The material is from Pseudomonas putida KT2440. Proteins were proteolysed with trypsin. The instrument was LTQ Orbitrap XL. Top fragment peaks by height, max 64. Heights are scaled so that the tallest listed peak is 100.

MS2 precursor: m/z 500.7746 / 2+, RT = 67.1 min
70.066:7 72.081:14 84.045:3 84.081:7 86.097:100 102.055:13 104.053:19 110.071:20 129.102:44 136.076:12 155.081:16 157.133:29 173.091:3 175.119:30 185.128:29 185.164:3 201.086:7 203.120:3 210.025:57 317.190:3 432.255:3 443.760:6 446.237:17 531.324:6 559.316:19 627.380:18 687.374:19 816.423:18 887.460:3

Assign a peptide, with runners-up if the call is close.
* LAEQLEAAR (prob. 99%)

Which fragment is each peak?
84.05 (imm(E-H2O)), 86.10 (imm(L/I)), 102.06 (imm(E)), 157.13 (a2), 173.09 (AE-CO internal), 175.12 (y1), 185.13 (b2), 201.09 (AE internal), 317.19 (y3), 446.24 (y4), 559.32 (y5), 687.37 (y6), 816.42 (y7), 887.46 (y8)

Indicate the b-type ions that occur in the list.
b2.

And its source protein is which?
histidine kinase (kdpD, Q88FD9), residues 635 to 643.

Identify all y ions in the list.
y1, y3, y4, y5, y6, y7 and y8.

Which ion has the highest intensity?
m/z 86.097 represents imm(L/I), namely the immonium ion of leucine or isoleucine.